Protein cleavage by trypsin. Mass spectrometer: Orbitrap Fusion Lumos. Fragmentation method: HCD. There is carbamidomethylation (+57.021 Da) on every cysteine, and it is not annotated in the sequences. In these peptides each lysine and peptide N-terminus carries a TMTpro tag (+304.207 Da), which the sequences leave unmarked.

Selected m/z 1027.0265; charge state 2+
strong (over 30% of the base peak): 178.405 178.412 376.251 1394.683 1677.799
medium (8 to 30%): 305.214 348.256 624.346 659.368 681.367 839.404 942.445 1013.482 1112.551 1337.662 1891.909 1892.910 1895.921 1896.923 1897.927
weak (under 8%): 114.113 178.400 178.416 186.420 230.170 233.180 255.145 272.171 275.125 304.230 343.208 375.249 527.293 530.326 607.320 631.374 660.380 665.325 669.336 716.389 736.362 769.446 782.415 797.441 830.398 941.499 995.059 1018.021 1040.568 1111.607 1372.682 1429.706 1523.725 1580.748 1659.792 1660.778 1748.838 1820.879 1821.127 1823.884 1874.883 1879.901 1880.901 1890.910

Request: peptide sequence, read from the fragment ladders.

A precursor at m/z 1027.0265 with charge 2+ means a neutral mass of 2052.038 Da.

Stepping through the y ions from the C-terminus, beginning from water plus a proton (19.018):
y2 272.171: +253.153 = a gap (could be P + R, in either order)
y3 343.208: +71.037 = A
y5 527.293: +184.085 = a gap (could be P + S, in either order)
y6 624.346: +97.053 = P
y7 681.367: +57.021 = G
y8 782.415: +101.048 = T
y9 942.445: +160.030 = C(+57.02)
y10 1013.482: +71.037 = A
y11 1112.551: +99.069 = V
y13 1337.662: +225.111 = a gap (could be P + Q, in either order)
y14 1394.683: +57.021 = G
y15 1523.725: +129.042 = E
y16 1580.748: +57.023 = G
y17 1677.799: +97.051 = P
Subtracting the last y ion from MH+: 375.25 = A with the terminal +304.21

b ions read from the N-terminal end; the starting point is a proton (1.007):
b1 376.251: +375.244 = A with the terminal +304.21
b3 530.326: +154.075 = a gap (could be G + P, in either order)
b4 659.368: +129.042 = E
b5 716.389: +57.021 = G
b7 941.499: +225.110 = a gap (could be P + Q, in either order)
b8 1040.568: +99.069 = V
b9 1111.607: +71.039 = A
b11 1372.682: +261.075 = a gap (could be C(+57.02) + T, or M(+15.99) + N, in either order)
b12 1429.706: +57.024 = G

These singly charged ions give only part of the sequence: APGEG(225.110 Da)VACTGP(184.085 Da)A(253.153 Da).

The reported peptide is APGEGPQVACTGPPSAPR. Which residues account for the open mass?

PQ weighs 225.111, for the gap of 225.110.
PS weighs 184.085, for the gap of 184.085.
PR weighs 253.154, for the gap of 253.153.
The peptide's calculated mass is 2052.038 Da.

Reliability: 99%
Assigned peaks:
mz,ion
272.171,y2
343.208,y3
527.293,y5
624.346,y6
681.367,y7
782.415,y8
942.445,y9
1013.482,y10
1112.551,y11
1337.662,y13
669.336,y13^2
1394.683,y14
1523.725,y15
1580.748,y16
1677.799,y17
839.404,y17^2
376.251,b1
530.326,b3
659.368,b4
716.389,b5
941.499,b7
1040.568,b8
1111.607,b9
1372.682,b11
1429.706,b12
255.145,y2-17
607.320,y6-17
1659.792,y17-18
1660.778,y17-17
830.398,y17-18^2
348.256,a1
631.374,a4
1018.021,p-18^2
305.214,cleaved tag